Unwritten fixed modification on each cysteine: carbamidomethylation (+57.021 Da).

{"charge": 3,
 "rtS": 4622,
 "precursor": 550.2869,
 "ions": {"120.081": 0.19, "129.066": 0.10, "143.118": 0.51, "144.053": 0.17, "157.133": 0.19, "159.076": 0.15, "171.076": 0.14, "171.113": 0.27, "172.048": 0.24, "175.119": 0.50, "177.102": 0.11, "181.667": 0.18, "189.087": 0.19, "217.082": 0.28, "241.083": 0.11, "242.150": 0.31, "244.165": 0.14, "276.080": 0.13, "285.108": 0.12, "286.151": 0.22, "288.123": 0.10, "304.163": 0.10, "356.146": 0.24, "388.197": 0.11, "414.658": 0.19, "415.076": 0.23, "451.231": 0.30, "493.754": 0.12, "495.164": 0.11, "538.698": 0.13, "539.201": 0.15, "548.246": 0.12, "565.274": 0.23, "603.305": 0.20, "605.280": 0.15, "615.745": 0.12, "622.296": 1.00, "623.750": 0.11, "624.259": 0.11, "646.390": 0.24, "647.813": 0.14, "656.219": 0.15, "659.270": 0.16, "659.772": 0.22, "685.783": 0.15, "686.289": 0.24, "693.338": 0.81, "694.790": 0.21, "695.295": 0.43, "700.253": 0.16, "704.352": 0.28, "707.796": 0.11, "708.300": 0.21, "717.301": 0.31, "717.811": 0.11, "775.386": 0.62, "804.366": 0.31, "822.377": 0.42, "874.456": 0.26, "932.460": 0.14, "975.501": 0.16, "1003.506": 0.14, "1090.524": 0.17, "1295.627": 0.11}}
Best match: AVALGFDTVATGHYAR - 99%
Monoisotopic mass: 1647.8369 Da; Matched intensity: 25%; Protein: tRNA-specific 2-thiouridylase MnmA (mnmA, P9WJS5); Protein positions: 114-129; Taxon: Mycobacterium tuberculosis; Precursor neutral mass: 1647.839 Da
Assignments:
- y1, 175.119
- y5, 603.305
- y6, 704.352
- y7²⁺, 388.197
- y9, 975.501
- y10, 1090.524
- y12²⁺, 647.813
- b2, 171.113
- b3, 242.150
- b14-H2O²⁺, 693.338
- a2, 143.118
- imm(F), 120.081

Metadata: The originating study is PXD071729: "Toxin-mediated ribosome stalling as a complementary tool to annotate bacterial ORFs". This sample is of Mycobacterium tuberculosis H37Rv origin. Protein cleavage by trypsin. Instrument for these spectra: Orbitrap Eclipse.